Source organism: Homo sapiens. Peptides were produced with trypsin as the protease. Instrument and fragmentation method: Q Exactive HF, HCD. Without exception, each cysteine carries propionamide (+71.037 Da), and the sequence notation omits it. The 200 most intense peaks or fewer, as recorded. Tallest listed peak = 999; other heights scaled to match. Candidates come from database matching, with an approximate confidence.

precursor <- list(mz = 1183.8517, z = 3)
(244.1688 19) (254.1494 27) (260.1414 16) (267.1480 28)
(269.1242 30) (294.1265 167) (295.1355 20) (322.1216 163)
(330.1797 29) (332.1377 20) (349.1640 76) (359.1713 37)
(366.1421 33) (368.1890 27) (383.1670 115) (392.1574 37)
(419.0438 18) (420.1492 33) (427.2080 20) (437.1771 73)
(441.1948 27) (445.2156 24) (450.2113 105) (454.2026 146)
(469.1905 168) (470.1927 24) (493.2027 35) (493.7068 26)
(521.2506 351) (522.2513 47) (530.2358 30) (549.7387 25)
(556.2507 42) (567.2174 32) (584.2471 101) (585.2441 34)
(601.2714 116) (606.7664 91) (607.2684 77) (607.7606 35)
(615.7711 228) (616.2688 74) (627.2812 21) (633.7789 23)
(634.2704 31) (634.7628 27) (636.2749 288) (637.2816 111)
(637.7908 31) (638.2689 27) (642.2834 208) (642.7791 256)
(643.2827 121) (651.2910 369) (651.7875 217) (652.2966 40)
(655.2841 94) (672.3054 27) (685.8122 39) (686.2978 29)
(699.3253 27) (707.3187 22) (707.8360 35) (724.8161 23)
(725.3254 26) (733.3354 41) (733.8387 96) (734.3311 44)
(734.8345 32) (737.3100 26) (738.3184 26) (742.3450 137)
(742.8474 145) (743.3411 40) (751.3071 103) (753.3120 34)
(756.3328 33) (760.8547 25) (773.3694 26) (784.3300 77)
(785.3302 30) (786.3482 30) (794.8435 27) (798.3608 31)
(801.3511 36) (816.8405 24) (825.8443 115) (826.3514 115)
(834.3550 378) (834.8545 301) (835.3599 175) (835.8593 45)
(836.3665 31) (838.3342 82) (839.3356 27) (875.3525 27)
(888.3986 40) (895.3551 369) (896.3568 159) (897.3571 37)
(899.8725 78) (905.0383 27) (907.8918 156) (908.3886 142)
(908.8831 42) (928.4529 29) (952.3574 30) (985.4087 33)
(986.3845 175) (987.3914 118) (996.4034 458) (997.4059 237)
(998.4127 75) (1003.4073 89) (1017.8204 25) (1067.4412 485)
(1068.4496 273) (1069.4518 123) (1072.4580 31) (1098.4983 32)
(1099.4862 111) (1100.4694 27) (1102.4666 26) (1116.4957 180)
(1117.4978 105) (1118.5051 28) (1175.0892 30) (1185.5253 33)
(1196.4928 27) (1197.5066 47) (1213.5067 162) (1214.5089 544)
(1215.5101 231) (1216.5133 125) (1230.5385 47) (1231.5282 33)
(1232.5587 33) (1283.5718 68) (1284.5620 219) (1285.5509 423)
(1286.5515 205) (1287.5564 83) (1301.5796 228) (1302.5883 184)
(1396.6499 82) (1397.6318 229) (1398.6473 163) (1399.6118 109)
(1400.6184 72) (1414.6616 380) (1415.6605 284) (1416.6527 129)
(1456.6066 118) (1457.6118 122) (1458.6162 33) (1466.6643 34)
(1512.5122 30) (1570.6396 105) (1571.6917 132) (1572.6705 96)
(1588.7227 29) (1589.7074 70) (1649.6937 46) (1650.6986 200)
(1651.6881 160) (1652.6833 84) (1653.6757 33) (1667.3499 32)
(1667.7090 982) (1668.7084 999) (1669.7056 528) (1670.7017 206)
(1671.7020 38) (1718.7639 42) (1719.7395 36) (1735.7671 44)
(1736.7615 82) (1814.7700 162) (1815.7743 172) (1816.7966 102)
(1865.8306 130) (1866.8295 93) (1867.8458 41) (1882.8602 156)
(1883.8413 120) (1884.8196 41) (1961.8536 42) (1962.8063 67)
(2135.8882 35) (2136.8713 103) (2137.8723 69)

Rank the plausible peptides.
QTFTGHESDINAICFFPNGNAFATGSDDATCR
Probability correct: 0.99

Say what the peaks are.
| m/z | ion |
|---|---|
| 349.1640 | y2 |
| 450.2113 | y3 |
| 521.2506 | y4 |
| 636.2749 | y5 |
| 751.3071 | y6 |
| 838.3342 | y7 |
| 895.3551 | y8 |
| 996.4034 | y9 |
| 1067.4412 | y10 |
| 1214.5089 | y11 |
| 607.7606 | y11++ |
| 1285.5509 | y12 |
| 1456.6066 | y14 |
| 1570.6396 | y15 |
| 1667.7090 | y16 |
| 834.3550 | y16++ |
| 1814.7700 | y17 |
| 907.8918 | y17++ |
| 1961.8536 | y18 |
| 2135.8882 | y19 |
| 672.3054 | b6 |
| 801.3511 | b7 |
| 1003.4073 | b9 |
| 1116.4957 | b10 |
| 1230.5385 | b11 |
| 615.7711 | b11++ |
| 1301.5796 | b12 |
| 651.2910 | b12++ |
| 1414.6616 | b13 |
| 707.8360 | b13++ |
| 1588.7227 | b14 |
| 794.8435 | b14++ |
| 1735.7671 | b15 |
| 1882.8602 | b16 |
| 332.1377 | y2-NH3 |
| 1196.4928 | y11-H2O |
| 634.2704 | y12-H2O++ |
| 634.7628 | y12-NH3++ |
| 1649.6937 | y16-H2O |
| 1650.6986 | y16-NH3 |
| 825.8443 | y16-NH3++ |
| 359.1713 | b3-H2O |
| 655.2841 | b6-NH3 |
| 784.3300 | b7-NH3 |
| 985.4087 | b9-H2O |
| 986.3845 | b9-NH3 |
| 493.2027 | b9-H2O++ |
| 1098.4983 | b10-H2O |
| 549.7387 | b10-H2O++ |
| 1213.5067 | b11-NH3 |
| 606.7664 | b11-H2O++ |
| 1283.5718 | b12-H2O |
| 1284.5620 | b12-NH3 |
| 642.2834 | b12-H2O++ |
| 642.7791 | b12-NH3++ |
| 1396.6499 | b13-H2O |
| 1397.6318 | b13-NH3 |
| 699.3253 | b13-NH3++ |
| 1571.6917 | b14-NH3 |
| 786.3482 | b14-NH3++ |
| 1718.7639 | b15-NH3 |
| 1865.8306 | b16-NH3 |
| 269.1242 | internal-PNG |
| 294.1265 | internal-CF-CO |
| 322.1216 | internal-CF |
| 383.1670 | internal-PNGN |
| 454.2026 | internal-PNGNA |
| 469.1905 | internal-CFF |
| 601.2714 | internal-PNGNAF |
| 470.1927 | internal-CFF M+1 |
| 493.7068 | b9-H2O++ M+1 |
| 522.2513 | y4 M+1 |
| 607.2684 | b11-H2O++ M+1 |
| 616.2688 | b11++ M+1 |
| 637.2816 | y5 M+1 |
| 643.2827 | b12-NH3++ M+1 |
| 651.7875 | b12++ M+1 |
| 785.3302 | b7-NH3 M+1 |
| 826.3514 | y16-NH3++ M+1 |
| 834.8545 | y16++ M+1 |
| 835.3599 | y16++ M+2 |
| 835.8593 | y16++ M+3 |
| 839.3356 | y7 M+1 |
| 896.3568 | y8 M+1 |
| 897.3571 | y8 M+2 |
| 908.3886 | y17++ M+1 |
| 908.8831 | y17++ M+2 |
| 987.3914 | b9-NH3 M+1 |
| 997.4059 | y9 M+1 |
| 998.4127 | y9 M+2 |
| 1068.4496 | y10 M+1 |
| 1069.4518 | y10 M+2 |
| 1117.4978 | b10 M+1 |
| 1118.5051 | b10 M+2 |
| 1215.5101 | y11 M+1 |
| 1216.5133 | y11 M+2 |
| 1286.5515 | y12 M+1 |
| 1287.5564 | y12 M+2 |
| 1302.5883 | b12 M+1 |
| 1398.6473 | b13-NH3 M+1 |
| 1415.6605 | b13 M+1 |
| 1416.6527 | b13 M+2 |
| 1457.6118 | y14 M+1 |
| 1458.6162 | y14 M+2 |
| 1651.6881 | y16-NH3 M+1 |
| 1652.6833 | y16-NH3 M+2 |
| 1653.6757 | y16-NH3 M+3 |
| 1668.7084 | y16 M+1 |
| 1669.7056 | y16 M+2 |
| 1670.7017 | y16 M+3 |
| 1736.7615 | b15 M+1 |
| 1815.7743 | y17 M+1 |
| 1866.8295 | b16-NH3 M+1 |
| 1867.8458 | b16-NH3 M+2 |

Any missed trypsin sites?
No.